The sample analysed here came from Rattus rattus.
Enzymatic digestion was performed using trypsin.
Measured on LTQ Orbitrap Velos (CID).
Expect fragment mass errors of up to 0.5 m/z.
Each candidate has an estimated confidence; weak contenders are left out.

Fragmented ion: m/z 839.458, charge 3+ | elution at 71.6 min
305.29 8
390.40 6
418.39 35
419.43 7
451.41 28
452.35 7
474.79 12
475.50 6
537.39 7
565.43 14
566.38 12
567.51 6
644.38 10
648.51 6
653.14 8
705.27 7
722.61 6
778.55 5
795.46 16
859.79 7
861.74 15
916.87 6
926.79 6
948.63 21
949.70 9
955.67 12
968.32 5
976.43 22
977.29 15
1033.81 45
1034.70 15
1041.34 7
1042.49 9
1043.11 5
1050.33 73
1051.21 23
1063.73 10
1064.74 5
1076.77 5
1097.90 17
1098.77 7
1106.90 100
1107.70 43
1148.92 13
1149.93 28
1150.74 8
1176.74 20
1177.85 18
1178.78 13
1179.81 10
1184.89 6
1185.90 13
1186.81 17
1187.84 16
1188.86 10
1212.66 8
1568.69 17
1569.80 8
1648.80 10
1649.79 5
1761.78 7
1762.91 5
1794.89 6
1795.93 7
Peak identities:
  451.41 y1
  566.38 y2
  722.61 y3
  948.63 y5
  474.79 y5++
  1063.73 y6
  1176.74 y7
  653.14 y8++
  861.74 y11++
  1050.33 y14++
  418.39 b1
  565.43 b2
  795.46 b4
  1212.66 b7
  1568.69 b10
  1794.89 b12
  1033.81 b14++
  648.51 b3-H2O
  390.40 a1
  537.39 a2
  644.38 y8-NH3++ or y8-H2O++
  976.43 y13++ or b13++
  419.43 b1 13C
  452.35 y1 13C
  949.70 y5 13C
  1064.74 y6 13C
  1177.85 y7 13C
  1569.80 b10 13C
  1795.93 b12 13C
Hits:
#1 [iTRAQ8plex]-LFTEC[Carbamidomethyl]QEQLDILRDK[iTRAQ8plex], probability 99%
Elemental formula: C96[13C]14H182N28[15N]2O34S
Calculated mass: 2515.3566 Da
Share of listed intensity explained: 49%
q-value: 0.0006
From protein: Protein HIRA (Hira, A0ABK0LY86)
Position in protein: 1047-1061